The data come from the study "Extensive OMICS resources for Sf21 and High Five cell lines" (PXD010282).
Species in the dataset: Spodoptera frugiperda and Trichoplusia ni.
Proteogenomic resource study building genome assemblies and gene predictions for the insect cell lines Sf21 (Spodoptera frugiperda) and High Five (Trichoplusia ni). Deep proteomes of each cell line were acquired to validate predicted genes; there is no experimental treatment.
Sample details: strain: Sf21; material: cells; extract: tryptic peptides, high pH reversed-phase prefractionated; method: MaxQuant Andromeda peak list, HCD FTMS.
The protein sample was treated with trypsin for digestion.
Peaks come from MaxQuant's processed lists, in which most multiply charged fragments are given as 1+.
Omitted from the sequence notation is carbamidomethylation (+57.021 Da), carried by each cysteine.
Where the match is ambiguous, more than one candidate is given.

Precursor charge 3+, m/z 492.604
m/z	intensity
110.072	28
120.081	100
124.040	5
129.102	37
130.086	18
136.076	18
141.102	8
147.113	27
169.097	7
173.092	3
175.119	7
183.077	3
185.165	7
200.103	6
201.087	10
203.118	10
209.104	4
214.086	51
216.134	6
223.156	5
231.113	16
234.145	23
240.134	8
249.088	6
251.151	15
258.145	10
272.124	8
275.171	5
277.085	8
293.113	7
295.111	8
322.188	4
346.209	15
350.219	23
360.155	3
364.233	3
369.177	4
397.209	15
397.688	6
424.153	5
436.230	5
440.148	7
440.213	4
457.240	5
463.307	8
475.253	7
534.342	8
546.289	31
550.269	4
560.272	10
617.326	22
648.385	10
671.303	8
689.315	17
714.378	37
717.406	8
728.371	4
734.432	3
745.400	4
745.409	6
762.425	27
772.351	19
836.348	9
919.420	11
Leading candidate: VLHLANNPAAEAQK
Posterior probability: 99%
Calculated mass: 1474.7892 Da; Cleavages seen: 11 of 13; Measured neutral mass: 1474.790 Da
Peak annotations: 110.072 immonium H, 129.102 y1-H2O, 130.086 y1-NH3, 147.113 y1, 185.165 a2, 240.134 int. PAA, 258.145 y2-NH3, 272.124 int. AAE, 275.171 y2, 322.188 int. HLA, 346.209 y3, 350.219 b3, 364.233 int. LHL, 369.177 int. PAAE, 436.230 int. HLAN, 440.213 int. PAAEA, 457.240 y4-H2O, 463.307 b4, 475.253 y4, 534.342 b5, 546.289 y5, 617.326 y6, 648.385 b6, 714.378 y7, 734.432 a7, 745.400 b7-NH3, 762.425 b7